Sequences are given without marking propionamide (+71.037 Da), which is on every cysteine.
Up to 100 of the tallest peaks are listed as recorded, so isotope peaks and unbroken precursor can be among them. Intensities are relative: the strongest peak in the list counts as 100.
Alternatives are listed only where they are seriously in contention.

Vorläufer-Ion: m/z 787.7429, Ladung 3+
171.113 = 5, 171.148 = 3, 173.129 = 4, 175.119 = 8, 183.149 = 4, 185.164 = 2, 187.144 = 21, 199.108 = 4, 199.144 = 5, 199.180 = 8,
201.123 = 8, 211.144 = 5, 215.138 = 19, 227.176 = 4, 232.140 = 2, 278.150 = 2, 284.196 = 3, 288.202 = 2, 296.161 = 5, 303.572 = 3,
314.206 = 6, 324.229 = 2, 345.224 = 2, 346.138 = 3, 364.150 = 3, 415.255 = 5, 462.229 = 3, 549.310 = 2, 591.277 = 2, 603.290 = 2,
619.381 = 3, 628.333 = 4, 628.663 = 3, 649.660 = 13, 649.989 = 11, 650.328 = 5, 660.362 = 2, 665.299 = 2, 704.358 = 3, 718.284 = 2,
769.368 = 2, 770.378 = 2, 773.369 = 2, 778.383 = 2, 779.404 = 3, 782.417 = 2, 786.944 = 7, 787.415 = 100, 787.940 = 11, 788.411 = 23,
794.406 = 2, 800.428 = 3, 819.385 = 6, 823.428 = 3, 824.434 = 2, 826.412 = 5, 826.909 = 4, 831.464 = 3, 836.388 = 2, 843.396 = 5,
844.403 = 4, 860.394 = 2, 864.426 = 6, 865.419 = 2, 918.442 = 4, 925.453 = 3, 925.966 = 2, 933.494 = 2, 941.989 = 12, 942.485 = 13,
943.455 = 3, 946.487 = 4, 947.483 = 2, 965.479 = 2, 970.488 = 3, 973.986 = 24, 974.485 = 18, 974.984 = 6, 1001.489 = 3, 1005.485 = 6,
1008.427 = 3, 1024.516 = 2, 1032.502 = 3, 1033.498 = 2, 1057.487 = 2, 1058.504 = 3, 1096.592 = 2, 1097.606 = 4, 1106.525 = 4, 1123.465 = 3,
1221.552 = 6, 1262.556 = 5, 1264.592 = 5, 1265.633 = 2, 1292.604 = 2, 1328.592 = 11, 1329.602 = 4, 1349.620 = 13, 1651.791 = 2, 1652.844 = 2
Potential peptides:
1. TIVTPPTPIIPDDHPLWM[Oxidation]SSK, 0.85
Chemical formula: C108H169N25O32S
Matched intensity: 33%
Bond coverage: 8 of 20
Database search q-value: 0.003
Precursor neutral mass: 2360.207 Da
Termini: one end was not made by the enzyme
Peak assignments: 187.14 a2, 215.14 b2, 278.15 internal-TPP-H2O, 296.16 internal-TPP, 314.21 b3, 324.23 internal-PII, 415.26 b4, 619.38 internal-PPTPII, 769.37 y13-NH3^2+, 794.41 y14-CH4SO^2+, 800.43 y7-CH4SO, 826.41 y14^2+, 826.91 y14^2+ M+1, 864.43 y7, 925.45 y16^2+, 941.99 y17-CH4SO^2+, 942.49 y17-CH4SO^2+ M+1, 965.48 y17-NH3^2+, 973.99 y17^2+, 974.49 y17^2+ M+1, 974.98 y17^2+ M+2, 1001.49 y8, 1024.52 y18^2+, 1264.59 y11-CH4SO, 1328.59 y11, 1329.60 y11 M+1, 1651.79 y14

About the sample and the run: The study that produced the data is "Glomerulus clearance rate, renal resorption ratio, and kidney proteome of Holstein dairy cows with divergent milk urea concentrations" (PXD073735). Species sampled: Bos taurus. Recorded for this sample: strain: German Holstein; material: kidney cortex and medulla; medium: total mixed ration, 15% crude protein. The peptides come from proteins digested with trypsin. The peptides were measured on Q Exactive HF.